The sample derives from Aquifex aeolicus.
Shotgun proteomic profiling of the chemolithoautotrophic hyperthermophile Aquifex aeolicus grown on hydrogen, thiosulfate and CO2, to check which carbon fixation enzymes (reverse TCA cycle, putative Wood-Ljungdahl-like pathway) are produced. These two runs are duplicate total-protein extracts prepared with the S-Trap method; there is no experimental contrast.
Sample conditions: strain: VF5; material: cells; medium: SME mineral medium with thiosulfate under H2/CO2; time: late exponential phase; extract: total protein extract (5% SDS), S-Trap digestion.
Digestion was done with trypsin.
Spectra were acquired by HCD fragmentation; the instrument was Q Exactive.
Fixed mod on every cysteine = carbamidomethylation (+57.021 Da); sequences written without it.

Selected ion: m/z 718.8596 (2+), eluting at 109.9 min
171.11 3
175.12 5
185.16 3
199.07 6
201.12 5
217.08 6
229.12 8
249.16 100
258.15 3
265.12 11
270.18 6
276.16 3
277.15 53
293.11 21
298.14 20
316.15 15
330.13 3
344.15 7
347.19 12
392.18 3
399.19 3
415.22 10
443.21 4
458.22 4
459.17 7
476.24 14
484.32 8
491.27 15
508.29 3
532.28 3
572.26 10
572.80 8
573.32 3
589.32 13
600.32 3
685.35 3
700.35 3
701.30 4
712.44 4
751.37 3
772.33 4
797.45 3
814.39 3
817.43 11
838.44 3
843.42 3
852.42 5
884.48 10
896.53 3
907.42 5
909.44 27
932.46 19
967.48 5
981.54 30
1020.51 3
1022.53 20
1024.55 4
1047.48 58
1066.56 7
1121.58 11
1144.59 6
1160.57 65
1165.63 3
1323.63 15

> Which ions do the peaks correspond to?
276.16 y2+
347.19 y3+
476.24 y4+
589.32 y5+
817.43 y7+
932.46 y8+
1047.48 y9+
1160.57 y10+
1323.63 y11+
277.15 b2+
258.15 y2-H2O+
458.22 y4-H2O+
700.35 y6-H2O+
249.16 a2+
201.12 int(ID-CO)
229.12 int(ID)
330.13 int(DDV)
344.15 int(IDD)
392.18 int(YID)
443.21 int(IDDV)
459.17 int(DDVE)

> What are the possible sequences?
1. IYIDDVEIEAEK	high
Likely also present: DTVVIGTQDFVSR (2+, m/z 718.87): y1+ 175.12, b2+ 217.08, b3+ 316.15, b4+ 415.22, y4+ 508.29, y6+ 751.37, y7+ 852.42, y8+ 909.44, y9+ 1022.53